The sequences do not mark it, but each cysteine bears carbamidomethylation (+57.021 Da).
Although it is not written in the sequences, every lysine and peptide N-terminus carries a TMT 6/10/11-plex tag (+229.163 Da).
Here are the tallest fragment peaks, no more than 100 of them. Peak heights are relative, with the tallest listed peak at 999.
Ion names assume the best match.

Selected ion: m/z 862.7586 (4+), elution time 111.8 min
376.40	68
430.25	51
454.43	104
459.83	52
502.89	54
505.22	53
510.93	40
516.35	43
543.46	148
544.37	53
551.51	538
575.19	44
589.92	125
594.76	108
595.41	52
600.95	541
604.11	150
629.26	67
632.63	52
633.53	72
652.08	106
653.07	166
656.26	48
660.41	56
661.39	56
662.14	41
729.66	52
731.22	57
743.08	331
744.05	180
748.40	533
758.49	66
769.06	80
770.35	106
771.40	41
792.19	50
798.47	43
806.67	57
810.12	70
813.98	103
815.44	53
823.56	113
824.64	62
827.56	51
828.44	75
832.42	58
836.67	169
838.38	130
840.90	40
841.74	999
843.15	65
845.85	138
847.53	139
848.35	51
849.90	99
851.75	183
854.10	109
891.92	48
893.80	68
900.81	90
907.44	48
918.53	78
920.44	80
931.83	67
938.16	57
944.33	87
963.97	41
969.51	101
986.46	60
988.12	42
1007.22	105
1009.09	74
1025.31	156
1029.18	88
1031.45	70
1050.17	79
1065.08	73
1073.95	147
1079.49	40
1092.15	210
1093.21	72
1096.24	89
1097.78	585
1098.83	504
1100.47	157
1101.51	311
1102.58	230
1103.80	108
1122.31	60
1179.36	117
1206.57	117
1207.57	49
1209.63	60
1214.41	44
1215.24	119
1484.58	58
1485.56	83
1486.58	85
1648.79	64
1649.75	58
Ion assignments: y1 376.40, b2 430.25, b6^2+ 454.43, b3 543.46, b3 13C 544.37, b9^2+ 604.11, b10^2+ 660.41, y15^3+ 748.40, b5 770.35, b5 13C 771.40, y10^2+ 836.67, y3 847.53, y3 13C 848.35, y11^2+ 900.81, b6 907.44, y4 918.53, y21^3+ 969.51, y22^3+ 1007.22, b23^3+ 1025.31, y14^2+ 1065.08, b17^2+ 1096.24, y16^2+ 1179.36, b9 1206.57, b9 13C 1207.57, b13 1648.79, b13 13C 1649.75
Proposed peptides:
- AEIINHLADLLTDQREEILLANKK (confident)
Molecular formula: C145[13C]12H266N37[15N]3O45
Calculated mass: 3447.0069 Da
Mass error: -0.5 ppm
Cleavages seen: 13 of 23
Source protein: Delta-1-pyrroline-5-carboxylate synthase (Aldh18a1, Q9Z110)
Residues: 386-409
Taxon: Mus musculus
Observed mass: 3447.005 Da
Residues the ladder does not order: A1-E2, I4-N5, L7-A8, L11-D13, R15-E17, N22-K23

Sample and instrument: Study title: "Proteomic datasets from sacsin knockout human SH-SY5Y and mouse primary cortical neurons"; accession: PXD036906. Taxon: Mus musculus. Protein cleavage by trypsin. These are CID spectra. Fragment tolerance: 0.5 m/z.